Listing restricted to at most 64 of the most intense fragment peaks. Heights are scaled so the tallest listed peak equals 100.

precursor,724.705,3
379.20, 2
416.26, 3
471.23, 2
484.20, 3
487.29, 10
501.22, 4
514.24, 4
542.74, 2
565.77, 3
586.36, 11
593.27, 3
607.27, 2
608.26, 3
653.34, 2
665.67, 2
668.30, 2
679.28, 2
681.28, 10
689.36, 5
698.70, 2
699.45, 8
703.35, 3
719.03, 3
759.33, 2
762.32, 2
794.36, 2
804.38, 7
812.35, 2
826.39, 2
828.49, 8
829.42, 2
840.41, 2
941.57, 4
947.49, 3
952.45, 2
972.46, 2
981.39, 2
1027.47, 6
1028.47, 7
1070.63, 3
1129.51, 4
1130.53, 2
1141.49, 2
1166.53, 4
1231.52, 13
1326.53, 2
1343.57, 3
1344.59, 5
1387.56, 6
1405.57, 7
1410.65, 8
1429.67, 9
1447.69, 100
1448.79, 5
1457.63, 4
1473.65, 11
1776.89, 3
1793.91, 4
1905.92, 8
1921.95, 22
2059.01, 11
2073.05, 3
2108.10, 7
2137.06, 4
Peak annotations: 1921.95 y18, 1231.52 b11, 2059.01 y19, 1473.65 b13, 586.36 y6, 487.29 y5, 828.49 y8, 699.45 y7, 1344.59 b12, 1793.91 y16, 941.57 y9, 501.22 b9++, 719.03 p-NH3+++, 1776.89 y16-NH3, 1070.63 y10, 379.20 b4, 542.74 b10-H2O++
Possible identities:
#1 LHGAHM[Oxidation]SHNTELEIVGLAAR (99%)
PTMs: oxidation on M6
Theoretical neutral mass: 2171.0906 Da
Cleavages seen: 10 of 19
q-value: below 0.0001
Protein match: Apolipoprotein Bb, tandem duplicate 1 (APOB, A0A674EHA9)
Observed mass: 2171.093 Da

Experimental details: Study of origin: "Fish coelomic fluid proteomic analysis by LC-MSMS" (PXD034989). The digestion used trypsin. MS instrument: timsTOF Pro.